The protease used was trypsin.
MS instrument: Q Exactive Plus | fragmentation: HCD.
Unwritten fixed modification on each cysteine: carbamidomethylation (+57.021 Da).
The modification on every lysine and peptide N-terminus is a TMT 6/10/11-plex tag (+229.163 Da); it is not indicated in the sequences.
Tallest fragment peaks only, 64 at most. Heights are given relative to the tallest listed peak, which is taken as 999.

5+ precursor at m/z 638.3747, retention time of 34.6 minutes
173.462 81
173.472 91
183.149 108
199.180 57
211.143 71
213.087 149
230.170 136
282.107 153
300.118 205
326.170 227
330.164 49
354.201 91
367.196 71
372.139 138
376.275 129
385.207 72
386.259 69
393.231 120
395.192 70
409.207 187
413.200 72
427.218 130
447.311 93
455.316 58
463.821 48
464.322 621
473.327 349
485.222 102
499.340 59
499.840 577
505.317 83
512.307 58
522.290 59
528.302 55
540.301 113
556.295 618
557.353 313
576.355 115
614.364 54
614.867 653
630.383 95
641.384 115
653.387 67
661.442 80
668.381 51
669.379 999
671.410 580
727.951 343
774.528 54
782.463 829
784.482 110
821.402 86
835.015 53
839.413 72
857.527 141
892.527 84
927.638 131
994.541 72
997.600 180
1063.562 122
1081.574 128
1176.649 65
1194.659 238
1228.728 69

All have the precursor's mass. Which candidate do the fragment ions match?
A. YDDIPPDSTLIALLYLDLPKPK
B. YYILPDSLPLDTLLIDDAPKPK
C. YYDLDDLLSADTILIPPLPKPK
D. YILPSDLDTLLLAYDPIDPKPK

The answer is YYILPDSLPLDTLLIDDAPKPK, option B. b and y ions matched to peaks: 5 for A, 20 for B, 6 for C and 5 for D.

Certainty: secure
Fragment assignments: 183.149 [internal LP-CO], 211.143 [internal LP], 213.087 [internal PD], 230.170 [whole tag], 282.107 [internal PDS-H2O], 300.118 [internal PDS], 326.170 [internal LPD], 330.164 [internal LDT], 376.275 [y_1], 393.231 [b_1], 413.200 [internal LPDS], 427.218 [internal PLDT], 455.316 [y_2-H2O], 464.322 [y_4++], 473.327 [y_2], 499.840 [y_5++], 528.302 [a_2], 540.301 [internal PLDTL], 556.295 [b_2], 557.353 [y_6++], 614.867 [y_7++], 641.384 [a_3], 653.387 [internal PLDTLL], 669.379 [b_3], 671.410 [y_8++], 727.951 [y_9++], 782.463 [b_4], 835.015 [y_11++], 892.527 [y_12++], 927.638 [y_4], 994.541 [b_6], 997.600 [y_14++], 1063.562 [b_7-H2O], 1081.574 [b_7], 1176.649 [b_8-H2O], 1194.659 [b_8], 1228.728 [y_7]